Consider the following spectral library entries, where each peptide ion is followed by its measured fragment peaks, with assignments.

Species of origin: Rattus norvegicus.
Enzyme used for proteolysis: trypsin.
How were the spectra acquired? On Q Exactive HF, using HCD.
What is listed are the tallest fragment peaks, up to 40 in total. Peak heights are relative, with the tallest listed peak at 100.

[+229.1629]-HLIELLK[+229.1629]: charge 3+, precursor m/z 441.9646
```text
102.06;9 = imm. E
110.07;18 = imm. H
137.60;8
141.10;14
152.05;6
169.10;13
183.15;7
199.18;7
215.14;10 = internal-IE-28
216.88;8
226.12;10
230.17;41 = cleaved tag
240.66;10 = b2^2
243.13;8 = internal-IE
248.18;8
283.20;34
297.20;10 = b3^2
329.24;8
343.26;40
358.23;12
361.72;27 = b4^2
367.23;76 = b1
376.28;100 = y1
414.33;8
428.82;17
452.32;6 = a2
480.31;92 = b2
483.31;10
489.36;82 = y2
501.32;10
505.32;12
582.38;7
593.40;21 = b3
600.39;22
602.45;32 = y3
713.48;9 = y4-18
714.46;8 = y4-17
715.45;12
722.44;38 = b4
731.49;32 = y4
```
Chance of being right: 0.99